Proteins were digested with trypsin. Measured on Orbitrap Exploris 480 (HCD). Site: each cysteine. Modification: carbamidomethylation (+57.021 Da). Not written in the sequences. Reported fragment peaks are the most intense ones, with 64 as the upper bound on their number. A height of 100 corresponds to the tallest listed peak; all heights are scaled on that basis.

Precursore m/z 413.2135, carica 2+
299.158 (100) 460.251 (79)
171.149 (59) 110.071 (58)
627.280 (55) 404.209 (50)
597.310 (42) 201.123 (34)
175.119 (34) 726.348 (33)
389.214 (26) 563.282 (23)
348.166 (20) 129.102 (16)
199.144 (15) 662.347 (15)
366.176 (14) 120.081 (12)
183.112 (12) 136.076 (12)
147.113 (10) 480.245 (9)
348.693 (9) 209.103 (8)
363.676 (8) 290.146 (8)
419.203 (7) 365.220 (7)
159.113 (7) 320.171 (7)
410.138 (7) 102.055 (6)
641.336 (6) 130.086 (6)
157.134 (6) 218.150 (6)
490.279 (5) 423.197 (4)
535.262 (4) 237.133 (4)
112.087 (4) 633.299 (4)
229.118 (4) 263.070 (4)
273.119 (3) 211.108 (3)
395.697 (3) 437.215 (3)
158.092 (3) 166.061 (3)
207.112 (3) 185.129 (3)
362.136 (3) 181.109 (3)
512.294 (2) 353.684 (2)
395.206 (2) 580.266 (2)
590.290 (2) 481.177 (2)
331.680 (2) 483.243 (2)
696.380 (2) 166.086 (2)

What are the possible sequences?
EVHAVDR
Probability correct: 99%
Alternatives: none

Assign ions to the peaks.
a1 (102.055); immonium H (110.071); immonium R-NH3 (112.087); y1-NH3 (158.092); y1 (175.119); int HA-CO (181.109); a2 (201.123); int HA (209.103); b2-H2O (211.108); b2 (229.118); int VH (237.133); y2-NH3 (273.119); y2 (290.146); y5++ (299.158); b3-H2O (348.166); y6++ (348.693); b3 (366.176); y3 (389.214); precursor-H2O++ (404.209); b4-H2O (419.203); int HAVD (423.197); b4 (437.215); y4 (460.251); y5 (597.310); b6-H2O (633.299); y6 (696.380)

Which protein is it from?
UDP-N-acetylenolpyruvoylglucosamine reductase (murB, Q1ME35, Rhizobium johnstonii), residues 160 to 166; it is shared, with other genes numbering 1.

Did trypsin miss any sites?
It has none.

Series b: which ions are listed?
b2, b3 and b4.